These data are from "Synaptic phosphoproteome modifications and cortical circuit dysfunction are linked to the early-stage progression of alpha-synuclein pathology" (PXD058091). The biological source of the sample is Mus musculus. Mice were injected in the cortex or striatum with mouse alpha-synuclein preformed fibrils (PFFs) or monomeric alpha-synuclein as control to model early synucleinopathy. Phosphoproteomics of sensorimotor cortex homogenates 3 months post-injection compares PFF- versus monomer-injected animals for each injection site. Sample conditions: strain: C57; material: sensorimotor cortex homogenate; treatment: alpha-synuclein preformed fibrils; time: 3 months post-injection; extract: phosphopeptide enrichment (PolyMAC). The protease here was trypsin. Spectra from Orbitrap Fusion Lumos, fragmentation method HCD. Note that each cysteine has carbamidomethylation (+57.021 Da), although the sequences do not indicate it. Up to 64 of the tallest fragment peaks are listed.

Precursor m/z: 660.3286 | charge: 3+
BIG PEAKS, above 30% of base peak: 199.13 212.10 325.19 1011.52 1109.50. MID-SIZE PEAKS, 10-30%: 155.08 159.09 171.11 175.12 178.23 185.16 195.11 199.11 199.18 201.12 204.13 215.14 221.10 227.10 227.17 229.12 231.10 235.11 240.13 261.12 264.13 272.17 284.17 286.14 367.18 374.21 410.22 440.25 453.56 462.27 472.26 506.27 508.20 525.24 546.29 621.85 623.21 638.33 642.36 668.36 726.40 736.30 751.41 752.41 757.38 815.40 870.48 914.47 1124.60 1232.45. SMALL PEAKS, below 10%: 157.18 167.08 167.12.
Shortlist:
1. LGLDFPNLPYLIDGS[+79.9663]HK | very high, 99%
Mods: phosphorylation on S15
Monoisotopic mass: 1977.9601 Da
Matched intensity: 60%
Bond coverage: 8 of 16
Measured neutral mass: 1977.964 Da
Order not fixed by the main ion series: L1-G2, L3-F5, P6-N7, P9-L11, G14-S15, H16-K17
What each peak is:
- b2, 171.11
- int. LI-CO, 199.18
- int. LD-CO, 201.12
- int. PN, 212.10
- int. LI, 227.17
- int. LD, 229.12
- int. PY, 261.12
- y2, 284.17
- int. GLD, 286.14
- int. PNL, 325.19
- int. LPY, 374.21
- y4-H3PO4, 410.22
- y9-H3PO4^2, 506.27
- y4, 508.20
- y5-H3PO4, 525.24
- b5, 546.29
- y5, 623.21
- y6-H3PO4, 638.33
- y12-H3PO4^2, 668.36
- y6, 736.30
- y7-H3PO4, 751.41
- b7, 757.38
- b8, 870.48
- y8-H3PO4, 914.47
- y9-H3PO4, 1011.52
- y9, 1109.50
- y10-H3PO4, 1124.60